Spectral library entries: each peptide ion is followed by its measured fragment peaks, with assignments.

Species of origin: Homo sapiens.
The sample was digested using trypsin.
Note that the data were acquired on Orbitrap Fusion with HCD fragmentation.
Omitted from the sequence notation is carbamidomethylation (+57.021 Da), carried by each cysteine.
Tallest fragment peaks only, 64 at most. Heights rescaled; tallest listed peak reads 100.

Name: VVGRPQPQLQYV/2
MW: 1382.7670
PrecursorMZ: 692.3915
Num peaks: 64
129.102 19
130.087 9
136.076 88 Y immonium
143.118 18
145.097 21
147.113 12
171.112 16
171.149 29 a2
173.092 39
173.427 34
175.119 10
183.148 9
192.630 8
199.143 11 b2
201.122 14
207.112 9
215.140 11
226.118 43 int(PQ)
242.150 27 int(QL)
244.130 56
247.108 9
281.150 54 y2
339.203 10 int(PQL)
340.211 9
345.943 9
361.241 10
376.233 20
391.197 18 y3-H2O
412.266 25 b4
417.751 12
431.748 36 b8^2
450.236 10
466.232 16
467.259 21 int(QPQL)
488.289 16 b9^2
552.325 15 b10^2
609.382 21 a6
637.379 99 b6
652.355 10
664.355 13
682.833 12
734.436 12 b7
747.408 12 y6
750.461 10
763.421 12
769.394 11
794.356 11
834.490 18 a8
839.467 10
862.490 82 b8
876.498 13
905.492 18
947.577 61 a9
948.599 16
970.470 28
975.578 66 b9
1004.560 13
1018.520 10
1041.504 65
1075.633 50 a10
1103.634 100 b10
1140.570 22
1185.630 28 y10
1211.617 11
Confidence: 99%